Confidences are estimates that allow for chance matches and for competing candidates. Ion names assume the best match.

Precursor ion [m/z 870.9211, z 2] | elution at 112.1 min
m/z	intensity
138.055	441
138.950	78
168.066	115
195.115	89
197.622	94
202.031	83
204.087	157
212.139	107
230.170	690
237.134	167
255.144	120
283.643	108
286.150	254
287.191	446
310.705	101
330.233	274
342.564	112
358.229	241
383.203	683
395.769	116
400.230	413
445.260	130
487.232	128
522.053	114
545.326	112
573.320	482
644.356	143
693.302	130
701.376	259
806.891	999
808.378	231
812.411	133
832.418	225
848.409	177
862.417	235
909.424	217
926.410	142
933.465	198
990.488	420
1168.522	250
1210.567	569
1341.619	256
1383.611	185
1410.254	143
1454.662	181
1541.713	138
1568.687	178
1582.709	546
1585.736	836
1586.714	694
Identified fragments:
400.230  y3
808.378  y7
909.424  y8
1168.522  y11
1383.611  y13
1454.662  y14
287.191  b1
358.229  b2
445.260  b3
573.320  b4
644.356  b5
701.376  b6
832.418  b7
933.465  b8
990.488  b9
1210.567  b11
1341.619  b12
286.150  y2-NH3
383.203  y3-NH3
330.233  a2
545.326  a4
230.170  intact tag
Candidate sequences: {"[TMT6plex]-GASQAGMTGYGMPRQ": "confident, 99%"}
Formula: C69[13C]4H118N21[15N]O23S2
Precursor neutral mass: 1739.828 Da
Specificity: one end was not made by the enzyme

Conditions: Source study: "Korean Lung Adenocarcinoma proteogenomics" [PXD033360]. Organism: Homo sapiens. Sample details: material: lung tissue; clinical group: never-smoker lung adenocarcinoma without EGFR or ALK alteration; extract: tryptic peptides, high-pH reversed-phase fraction, global proteome; fraction: 11. The protease used was trypsin. Mass spectrometer Q Exactive, fragmentation HCD.